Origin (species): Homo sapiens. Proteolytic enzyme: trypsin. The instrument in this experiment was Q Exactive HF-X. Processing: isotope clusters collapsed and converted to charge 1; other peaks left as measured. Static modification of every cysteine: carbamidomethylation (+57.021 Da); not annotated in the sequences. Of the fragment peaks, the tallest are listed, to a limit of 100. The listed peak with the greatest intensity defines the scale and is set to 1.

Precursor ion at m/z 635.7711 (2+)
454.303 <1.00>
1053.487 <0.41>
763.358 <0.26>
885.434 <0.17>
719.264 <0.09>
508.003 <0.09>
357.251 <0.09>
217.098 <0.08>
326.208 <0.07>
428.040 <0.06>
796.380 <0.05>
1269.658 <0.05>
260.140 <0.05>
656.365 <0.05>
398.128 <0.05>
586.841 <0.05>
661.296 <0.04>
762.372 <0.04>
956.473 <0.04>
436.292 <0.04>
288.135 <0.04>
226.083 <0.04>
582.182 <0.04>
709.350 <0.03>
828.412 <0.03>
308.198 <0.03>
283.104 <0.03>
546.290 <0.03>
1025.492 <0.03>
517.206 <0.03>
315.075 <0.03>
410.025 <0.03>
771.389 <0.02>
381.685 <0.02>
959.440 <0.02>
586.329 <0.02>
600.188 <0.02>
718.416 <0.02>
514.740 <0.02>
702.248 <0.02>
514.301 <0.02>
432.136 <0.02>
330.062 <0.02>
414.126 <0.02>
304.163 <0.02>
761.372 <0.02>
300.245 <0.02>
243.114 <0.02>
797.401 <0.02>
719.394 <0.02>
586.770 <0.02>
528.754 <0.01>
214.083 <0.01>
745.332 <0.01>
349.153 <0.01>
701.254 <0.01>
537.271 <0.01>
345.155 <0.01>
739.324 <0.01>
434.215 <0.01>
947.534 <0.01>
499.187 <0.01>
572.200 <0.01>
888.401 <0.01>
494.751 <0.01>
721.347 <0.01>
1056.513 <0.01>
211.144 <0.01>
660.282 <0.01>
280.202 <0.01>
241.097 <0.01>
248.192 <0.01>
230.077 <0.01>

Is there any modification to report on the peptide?
Yes, list phosphorylation on S2.

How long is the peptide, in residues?
12 residues long.

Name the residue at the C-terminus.
K (lysine).

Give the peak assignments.
211.144,internal PL
217.098,b2-H3PO4
230.077,internal GGD
288.135,b3-H3PO4
308.198,internal PPL
315.075,b2
345.155,b4-H3PO4
357.251,y3
434.215,y9-H2O 2+
436.292,y4-H2O
454.303,y4
517.206,b6-H3PO4
656.365,y6
719.264,b8-H3PO4
771.389,y7
828.412,y8
885.434,y9
956.473,y10
1025.492,y11-H3PO4

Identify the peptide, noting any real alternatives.
FS(+79.97)AGGDSDPPLK
ID confidence: very high

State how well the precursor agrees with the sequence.
Using the theoretical m/z of 635.7712, one obtains an error of -0.2 ppm.

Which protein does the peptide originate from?
Zinc finger CCCH domain-containing protein 11A (ZC3H11A, O75152), residues 289 to 300.

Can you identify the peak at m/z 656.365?
The identity of the m/z 656.365 peak is y6: the last 6 residues (SDPPLK), charge 1+.